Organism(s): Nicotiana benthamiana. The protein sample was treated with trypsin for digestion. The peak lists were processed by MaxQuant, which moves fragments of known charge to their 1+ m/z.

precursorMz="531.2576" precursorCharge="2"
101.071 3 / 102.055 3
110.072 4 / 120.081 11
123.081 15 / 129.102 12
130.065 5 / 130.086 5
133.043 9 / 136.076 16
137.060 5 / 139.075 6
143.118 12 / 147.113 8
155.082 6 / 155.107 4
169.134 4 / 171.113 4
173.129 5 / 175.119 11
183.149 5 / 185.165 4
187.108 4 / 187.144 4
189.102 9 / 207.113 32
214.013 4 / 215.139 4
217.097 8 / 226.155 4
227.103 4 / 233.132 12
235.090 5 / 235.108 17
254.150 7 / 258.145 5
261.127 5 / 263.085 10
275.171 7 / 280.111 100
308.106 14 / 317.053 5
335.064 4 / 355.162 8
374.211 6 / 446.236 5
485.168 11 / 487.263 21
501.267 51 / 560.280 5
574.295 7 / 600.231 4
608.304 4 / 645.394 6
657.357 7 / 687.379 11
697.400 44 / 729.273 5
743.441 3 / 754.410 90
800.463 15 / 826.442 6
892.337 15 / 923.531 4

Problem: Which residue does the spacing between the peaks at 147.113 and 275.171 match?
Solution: For a gap of 128.058, the match is glutamine (Q), with residue mass 128.059.

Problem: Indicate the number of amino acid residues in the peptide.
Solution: 9 residues in total.

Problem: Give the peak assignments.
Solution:
101.07,Imm-Q
102.06,Imm-E
120.08,Imm-F
129.10,y1-H2O
130.09,y1-NH3
133.04,a1
147.11,y1
155.08,int(PG)
227.10,int(PE)
254.15,int(PGV)
258.15,y2-NH3
275.17,y2
280.11,a2
308.11,b2
355.16,int(PEQ)
501.27,y4
608.30,int(PGVPEQ)
657.36,y6
754.41,y7

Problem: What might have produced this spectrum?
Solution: C(cam)FPGVPEQK
Reliability: high, 99%
Other possibilities: none close

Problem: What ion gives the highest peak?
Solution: The ion a2 gives the peak at m/z 280.111; it corresponds to the first 2 residues (CF), charge 1+, minus CO.